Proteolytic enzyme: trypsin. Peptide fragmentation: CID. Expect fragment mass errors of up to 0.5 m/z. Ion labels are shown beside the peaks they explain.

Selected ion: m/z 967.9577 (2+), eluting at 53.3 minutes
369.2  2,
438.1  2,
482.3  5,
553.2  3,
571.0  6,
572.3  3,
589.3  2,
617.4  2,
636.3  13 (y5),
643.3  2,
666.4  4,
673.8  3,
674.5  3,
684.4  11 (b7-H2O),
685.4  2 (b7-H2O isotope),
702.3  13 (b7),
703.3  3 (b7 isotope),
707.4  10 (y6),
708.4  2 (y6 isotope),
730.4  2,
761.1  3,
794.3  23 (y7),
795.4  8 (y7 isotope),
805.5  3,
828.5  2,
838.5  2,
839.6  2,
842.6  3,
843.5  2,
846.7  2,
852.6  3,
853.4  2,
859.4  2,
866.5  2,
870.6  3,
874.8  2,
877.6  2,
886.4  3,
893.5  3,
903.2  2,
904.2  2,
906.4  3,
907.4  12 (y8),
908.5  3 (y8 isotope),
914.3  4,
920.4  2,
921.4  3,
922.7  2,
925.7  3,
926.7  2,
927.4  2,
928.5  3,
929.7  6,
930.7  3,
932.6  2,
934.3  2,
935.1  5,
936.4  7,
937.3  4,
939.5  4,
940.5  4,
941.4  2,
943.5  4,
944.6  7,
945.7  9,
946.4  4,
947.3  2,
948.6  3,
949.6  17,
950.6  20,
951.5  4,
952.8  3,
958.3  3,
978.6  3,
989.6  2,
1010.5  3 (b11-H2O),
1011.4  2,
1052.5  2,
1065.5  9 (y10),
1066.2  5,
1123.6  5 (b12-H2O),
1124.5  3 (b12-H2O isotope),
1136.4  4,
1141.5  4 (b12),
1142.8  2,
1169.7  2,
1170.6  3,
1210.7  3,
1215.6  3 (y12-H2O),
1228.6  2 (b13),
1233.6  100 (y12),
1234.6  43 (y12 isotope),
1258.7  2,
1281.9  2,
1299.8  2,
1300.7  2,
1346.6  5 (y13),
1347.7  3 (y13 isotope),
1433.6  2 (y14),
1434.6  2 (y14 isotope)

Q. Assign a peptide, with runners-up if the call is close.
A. ADIDSSLPASALSAGQM[Oxidation]ER 99%

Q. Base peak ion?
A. The peak at m/z 1233.6 is assigned to y12, which represents the last 12 residues (PASALSAGQMER), charge 1+.

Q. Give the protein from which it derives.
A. Rqc2 homolog RqcH (rqcH, A0A1M5X4V5, Butyrivibrio fibrisolvens), residues 218 to 236.